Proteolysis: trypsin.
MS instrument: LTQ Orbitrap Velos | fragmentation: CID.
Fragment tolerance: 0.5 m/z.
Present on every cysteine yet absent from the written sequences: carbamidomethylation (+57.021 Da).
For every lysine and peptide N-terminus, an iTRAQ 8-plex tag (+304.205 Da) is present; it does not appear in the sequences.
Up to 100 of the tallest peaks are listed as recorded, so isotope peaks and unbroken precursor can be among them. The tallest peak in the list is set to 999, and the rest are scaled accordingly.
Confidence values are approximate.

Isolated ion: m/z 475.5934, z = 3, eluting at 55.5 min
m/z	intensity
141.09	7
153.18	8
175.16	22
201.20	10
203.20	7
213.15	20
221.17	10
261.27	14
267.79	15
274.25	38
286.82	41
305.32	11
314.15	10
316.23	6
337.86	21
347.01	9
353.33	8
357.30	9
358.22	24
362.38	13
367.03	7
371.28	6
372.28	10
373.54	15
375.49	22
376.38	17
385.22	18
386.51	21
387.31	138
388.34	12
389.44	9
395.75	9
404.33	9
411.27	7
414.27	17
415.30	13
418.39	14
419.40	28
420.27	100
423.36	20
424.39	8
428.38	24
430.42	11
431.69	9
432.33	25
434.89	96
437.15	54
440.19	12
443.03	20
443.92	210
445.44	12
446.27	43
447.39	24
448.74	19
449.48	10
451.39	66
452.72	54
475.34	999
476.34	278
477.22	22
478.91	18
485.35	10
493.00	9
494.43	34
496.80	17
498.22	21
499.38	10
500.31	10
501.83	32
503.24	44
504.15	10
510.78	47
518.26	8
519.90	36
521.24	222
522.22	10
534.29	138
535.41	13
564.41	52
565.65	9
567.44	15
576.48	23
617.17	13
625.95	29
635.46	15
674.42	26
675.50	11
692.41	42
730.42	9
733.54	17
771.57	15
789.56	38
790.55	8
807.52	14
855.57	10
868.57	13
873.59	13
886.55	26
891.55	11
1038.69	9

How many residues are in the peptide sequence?
It has 10 residues.

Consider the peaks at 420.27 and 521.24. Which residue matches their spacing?
The gap amounts to 100.97; the matching residue is threonine (T) at residue mass 101.05.

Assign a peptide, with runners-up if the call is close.
DTPDGTFLVR [near certain, 99%]

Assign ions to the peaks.
175.16 is y1+, 274.25 is y2+, 387.31 is y3+, 534.29 is y4+, 635.46 is y5+, 692.41 is y6+, 807.52 is y7+, 404.33 is y7++, 452.72 is y8++, 420.27 is b1+, 521.24 is b2+, 891.55 is b6+, 446.27 is b6++, 519.90 is b7++, 576.48 is b8++, 625.95 is b9++, 674.42 is y6-H2O+, 337.86 is y6-H2O++, 443.92 is y8-H2O++, 494.43 is y9-H2O++, 510.78 is b7-H2O++, 388.34 is y3+ M+1, 522.22 is b2+ M+1, 535.41 is y4+ M+1, 675.50 is y6-H2O+ M+1

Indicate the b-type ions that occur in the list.
b1, b2, b6, b7, b8 and b9.